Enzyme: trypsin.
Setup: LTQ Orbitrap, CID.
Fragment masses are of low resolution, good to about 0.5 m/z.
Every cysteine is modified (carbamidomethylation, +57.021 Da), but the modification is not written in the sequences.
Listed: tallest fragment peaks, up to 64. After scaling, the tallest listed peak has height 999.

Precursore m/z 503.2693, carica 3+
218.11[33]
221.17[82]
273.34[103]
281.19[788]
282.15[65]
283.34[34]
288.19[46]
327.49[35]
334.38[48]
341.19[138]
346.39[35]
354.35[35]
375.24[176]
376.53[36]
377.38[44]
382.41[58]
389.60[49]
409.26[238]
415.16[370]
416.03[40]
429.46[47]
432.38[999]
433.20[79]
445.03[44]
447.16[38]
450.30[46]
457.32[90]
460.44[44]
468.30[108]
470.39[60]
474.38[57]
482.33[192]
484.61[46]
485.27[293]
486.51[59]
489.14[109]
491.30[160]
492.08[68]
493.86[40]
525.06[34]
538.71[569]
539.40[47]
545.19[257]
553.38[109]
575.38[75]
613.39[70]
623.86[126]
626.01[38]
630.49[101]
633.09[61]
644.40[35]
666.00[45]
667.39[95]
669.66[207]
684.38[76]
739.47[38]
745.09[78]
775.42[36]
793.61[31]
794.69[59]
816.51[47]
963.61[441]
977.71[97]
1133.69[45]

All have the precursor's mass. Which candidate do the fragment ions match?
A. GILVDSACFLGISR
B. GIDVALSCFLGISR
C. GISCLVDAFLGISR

GISCLVDAFLGISR (C). The matched b and y ions number 9 for A, 10 for B and 15 for C.

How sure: 0.99
Peak assignments: 432.38 (y4) | 538.71 (b10^2+) | 963.61 (b9) | 669.66 (y12^2+) | 482.33 (b9^2+) | 375.24 (y3) | 623.86 (b12^2+) | 489.14 (y9^2+) | 273.34 (y5^2+) | 630.49 (b6) | 977.71 (y9) | 667.39 (b13^2+) | 433.20 (y4 13C) | 382.41 (y7^2+) | 816.51 (b8) | 1133.69 (b11) | 626.01 (y11^2+)